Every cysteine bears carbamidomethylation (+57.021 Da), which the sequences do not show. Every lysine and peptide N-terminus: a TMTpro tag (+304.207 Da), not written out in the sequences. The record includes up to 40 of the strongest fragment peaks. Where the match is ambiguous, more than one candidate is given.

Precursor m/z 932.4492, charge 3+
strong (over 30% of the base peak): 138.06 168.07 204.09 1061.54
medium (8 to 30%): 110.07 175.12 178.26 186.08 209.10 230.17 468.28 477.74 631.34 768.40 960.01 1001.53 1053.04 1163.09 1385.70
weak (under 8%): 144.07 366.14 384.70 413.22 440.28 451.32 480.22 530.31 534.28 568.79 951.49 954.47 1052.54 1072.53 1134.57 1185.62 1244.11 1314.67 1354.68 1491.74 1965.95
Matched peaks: 110.07 imm. H, 138.06 ox HexNAc fragment, 144.07 ox HexNAc fragment, 168.07 ox HexNAc-2H2O, 175.12 y1, 186.08 ox HexNAc-H2O, 204.09 ox HexNAc, 366.14 ox HexHexNAc, 384.70 b3++, 413.22 b4++, 440.28 a1, 468.28 b1, 477.74 b5++, 534.28 b6++, 568.79 b7-H2O++, 631.34 b2, 768.40 b3, 954.47 b5, 960.01 Y0++, 1061.54 Y1++, 1134.57 y10-NH3, 1163.09 Y2++, 1244.11 Y3++
Candidate: YYHGELSYLN(+876.32)VTR
P(correct): 0.90
Molecular formula: C116[13C]7H188N22[15N]2O49
Calculated monoisotopic mass: 2794.3133 Da
Precursor mass error: +4.5 ppm
Matched intensity: 77%
Measured neutral mass: 2794.326 Da
Order taken from the database: S7-T12

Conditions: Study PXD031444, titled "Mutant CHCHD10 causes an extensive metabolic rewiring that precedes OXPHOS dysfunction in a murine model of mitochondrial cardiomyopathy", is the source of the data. Sampled organism(s): Mus musculus. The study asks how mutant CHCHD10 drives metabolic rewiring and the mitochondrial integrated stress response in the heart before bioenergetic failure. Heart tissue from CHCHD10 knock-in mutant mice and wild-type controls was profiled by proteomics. The enzyme used for digestion was trypsin. The spectra come from Orbitrap Fusion Lumos, and fragmentation was by HCD.